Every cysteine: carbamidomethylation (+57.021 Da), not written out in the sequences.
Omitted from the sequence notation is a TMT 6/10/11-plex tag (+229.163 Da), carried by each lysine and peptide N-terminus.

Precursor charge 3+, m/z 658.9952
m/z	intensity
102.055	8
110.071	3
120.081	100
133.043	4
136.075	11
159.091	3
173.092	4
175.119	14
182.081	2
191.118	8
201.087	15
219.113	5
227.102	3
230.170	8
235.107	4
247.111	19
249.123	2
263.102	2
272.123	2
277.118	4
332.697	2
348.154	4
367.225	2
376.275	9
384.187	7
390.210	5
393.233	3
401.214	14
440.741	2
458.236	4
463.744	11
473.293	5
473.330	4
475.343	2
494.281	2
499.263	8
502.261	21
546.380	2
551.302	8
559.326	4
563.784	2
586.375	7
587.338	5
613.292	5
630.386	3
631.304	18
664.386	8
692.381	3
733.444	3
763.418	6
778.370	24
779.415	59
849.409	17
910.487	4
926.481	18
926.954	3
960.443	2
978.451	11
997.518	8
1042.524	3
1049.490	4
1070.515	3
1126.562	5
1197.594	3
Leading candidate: YTGLDFAEAFETPER 99%
Explained intensity: 77%
Bond coverage: 13 of 14
Fragment annotation: 175.119 -> y1; 401.214 -> y3; 502.261 -> y4; 631.304 -> y5; 778.370 -> y6; 849.409 -> y7; 978.451 -> y8; 1049.490 -> y9; 393.233 -> b1; 494.281 -> b2; 551.302 -> b3; 664.386 -> b4; 779.415 -> b5; 926.481 -> b6; 997.518 -> b7; 1126.562 -> b8; 1197.594 -> b9; 384.187 -> y3-17; 613.292 -> y5-18; 960.443 -> y8-18; 173.092 -> int. AE-28; 191.118 -> int. FA-28; 201.087 -> int. AE; 219.113 -> int. FA; 227.102 -> int. PE; 235.107 -> int. DF-28; 249.123 -> int. FE-28; 263.102 -> int. DF; 272.123 -> int. AEA; 277.118 -> int. FE; 348.154 -> int. FAE; 102.055 -> Imm-E; 120.081 -> Imm-F; 136.075 -> Imm-Y; 230.170 -> cleaved tag

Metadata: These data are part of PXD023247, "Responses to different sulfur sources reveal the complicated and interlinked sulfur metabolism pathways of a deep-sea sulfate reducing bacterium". organism=Oceanidesulfovibrio marinus. Experimental condition: run type: fraction series; strain: CS1; material: cells. Digestion enzyme: trypsin. The peptide ions were fragmented by HCD; the mass spectrometer was Q Exactive Plus.